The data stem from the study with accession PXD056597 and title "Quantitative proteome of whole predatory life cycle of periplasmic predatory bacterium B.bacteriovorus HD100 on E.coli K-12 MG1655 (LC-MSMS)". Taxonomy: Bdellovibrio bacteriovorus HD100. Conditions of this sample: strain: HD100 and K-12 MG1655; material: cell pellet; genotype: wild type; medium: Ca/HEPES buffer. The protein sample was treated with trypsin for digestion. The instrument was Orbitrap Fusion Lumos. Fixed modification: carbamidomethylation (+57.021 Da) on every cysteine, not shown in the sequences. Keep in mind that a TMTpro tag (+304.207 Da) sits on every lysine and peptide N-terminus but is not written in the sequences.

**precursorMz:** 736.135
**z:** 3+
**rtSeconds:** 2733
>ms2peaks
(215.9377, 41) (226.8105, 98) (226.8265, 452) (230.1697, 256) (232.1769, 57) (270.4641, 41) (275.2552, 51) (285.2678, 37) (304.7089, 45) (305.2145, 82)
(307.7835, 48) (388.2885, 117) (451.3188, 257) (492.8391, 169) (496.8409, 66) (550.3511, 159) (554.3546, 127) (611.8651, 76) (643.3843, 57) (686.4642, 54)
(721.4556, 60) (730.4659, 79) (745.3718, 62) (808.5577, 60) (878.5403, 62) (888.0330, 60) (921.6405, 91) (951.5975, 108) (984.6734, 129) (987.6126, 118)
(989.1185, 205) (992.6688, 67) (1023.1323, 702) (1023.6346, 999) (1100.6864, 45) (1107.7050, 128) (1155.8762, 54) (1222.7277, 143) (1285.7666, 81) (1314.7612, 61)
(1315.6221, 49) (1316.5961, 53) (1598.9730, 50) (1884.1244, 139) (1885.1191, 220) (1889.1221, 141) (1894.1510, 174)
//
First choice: KAIADDTKK
Posterior probability: 99%
Modifications: only the fixed ones
Molecular formula: C74[13C]28H176N16[15N]8O27
Bond coverage: 6 of 8
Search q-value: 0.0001
Organism: Bdellovibrio bacteriovorus
Matched peaks:
  451.3188 y1
  492.8391 y3^2
  550.3511 y4^2
  1222.7277 b6
  984.6734 y3
  1107.7050 b5
  554.3546 b5^2
  921.6405 b3
  305.2145 tag ion
  1285.7666 y6
  730.4659 p-17^3
  611.8651 b6^2
  992.6688 b4
  496.8409 b4^2
  878.5403 b8^2
  808.5577 b2
  643.3843 y6^2